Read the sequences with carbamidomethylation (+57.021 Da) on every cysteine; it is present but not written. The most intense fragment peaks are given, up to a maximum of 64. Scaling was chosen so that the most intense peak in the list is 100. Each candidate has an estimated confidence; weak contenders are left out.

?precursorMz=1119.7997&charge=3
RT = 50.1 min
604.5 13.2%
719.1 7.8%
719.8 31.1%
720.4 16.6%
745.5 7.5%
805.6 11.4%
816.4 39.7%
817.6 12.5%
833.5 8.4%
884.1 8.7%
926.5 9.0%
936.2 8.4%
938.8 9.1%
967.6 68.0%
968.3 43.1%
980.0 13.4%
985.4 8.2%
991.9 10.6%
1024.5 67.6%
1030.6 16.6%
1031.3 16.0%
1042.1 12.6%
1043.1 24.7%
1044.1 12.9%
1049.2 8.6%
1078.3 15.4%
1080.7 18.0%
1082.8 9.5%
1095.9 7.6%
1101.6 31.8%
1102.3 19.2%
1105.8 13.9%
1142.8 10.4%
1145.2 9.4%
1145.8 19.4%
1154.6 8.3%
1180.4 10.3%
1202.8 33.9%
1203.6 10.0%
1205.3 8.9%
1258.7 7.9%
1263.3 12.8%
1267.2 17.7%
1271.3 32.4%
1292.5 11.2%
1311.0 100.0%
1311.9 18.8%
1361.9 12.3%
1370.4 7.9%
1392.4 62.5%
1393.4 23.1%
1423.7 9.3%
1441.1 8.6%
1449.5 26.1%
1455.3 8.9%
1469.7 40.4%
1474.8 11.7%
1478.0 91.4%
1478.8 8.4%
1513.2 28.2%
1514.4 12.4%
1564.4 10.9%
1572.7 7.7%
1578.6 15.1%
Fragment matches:
604.5  y5
719.8  y6
816.4  y7
968.3  y16 2+
1024.5  y17 2+
1145.8  y19 2+
1478.0  y25 2+
1564.4  y27 2+
1423.7  b13
938.8  b17 2+
1258.7  y21-H2O 2+
720.4  b7-NH3
1205.3  b21-H2O 2+
817.6  y7 isotope
Peptide call: ETTAGNYSEDEIIAMLHECN(deam)M(ox)DPDETAQR, uncertain / ETTAGN(deam)YSEDEIIAMLHECNM(ox)DPDETAQR, outside chance / ETTAGNYSEDEIIAM(ox)LHECN(deam)MDPDETAQR, outside chance

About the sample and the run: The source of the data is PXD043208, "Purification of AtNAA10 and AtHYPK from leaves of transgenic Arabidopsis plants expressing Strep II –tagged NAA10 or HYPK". Species: Arabidopsis thaliana. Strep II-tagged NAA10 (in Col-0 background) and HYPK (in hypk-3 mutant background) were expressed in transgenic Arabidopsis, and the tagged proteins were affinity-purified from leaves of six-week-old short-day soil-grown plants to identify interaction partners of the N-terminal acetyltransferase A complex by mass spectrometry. Recorded for this sample: material: leaf; time: 6 weeks after germination; medium: soil, short-day; extract: Strep-Tactin XT affinity pull-down eluate. The digesting enzyme was trypsin. Measured on Q Exactive HF (CID). Fragment m/z values are accurate only to about 0.5.